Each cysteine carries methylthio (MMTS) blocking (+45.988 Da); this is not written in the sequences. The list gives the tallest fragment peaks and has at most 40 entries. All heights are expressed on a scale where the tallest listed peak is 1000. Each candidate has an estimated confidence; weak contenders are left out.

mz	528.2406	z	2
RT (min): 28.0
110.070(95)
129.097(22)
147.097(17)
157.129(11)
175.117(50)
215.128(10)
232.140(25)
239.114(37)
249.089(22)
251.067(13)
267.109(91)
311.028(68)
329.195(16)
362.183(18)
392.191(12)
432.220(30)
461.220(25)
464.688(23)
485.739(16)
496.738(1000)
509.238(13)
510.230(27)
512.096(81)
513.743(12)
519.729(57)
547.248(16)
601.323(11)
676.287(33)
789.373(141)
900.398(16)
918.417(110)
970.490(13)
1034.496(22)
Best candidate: HELEDAEGR, probability 99%
PTMs: none; Theoretical neutral mass: 1054.4680 Da; Error: -1.2 ppm; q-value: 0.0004; Protein match: Paramyosin (HPBE_LOCUS8802, A0A183FMY6); Measured neutral mass: 1054.467 Da; Peptide ends: one end was not made by the enzyme; Order not fixed by the main ion series: A6-E7
Peak annotations: 789.373 -> y7+, 918.417 -> y8+, 110.070 -> imm. H, 267.109 -> b2+, 519.729 -> prec-NH3++, 175.117 -> y1+, 239.114 -> a2+, 676.287 -> y6+, 432.220 -> y4+, 232.140 -> y2+, 362.183 -> b3-H2O+, 547.248 -> y5+, 900.398 -> y8-H2O+, 509.238 -> b4+

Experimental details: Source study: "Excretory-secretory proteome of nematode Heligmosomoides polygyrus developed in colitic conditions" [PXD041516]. The sample was taken from Heligmosomoides polygyrus bakeri. The sample: material: excretory-secretory products; time: L4 stage (6 days post infection). Proteins were cut into peptides with trypsin. Acquisition instrument: LTQ Orbitrap Elite.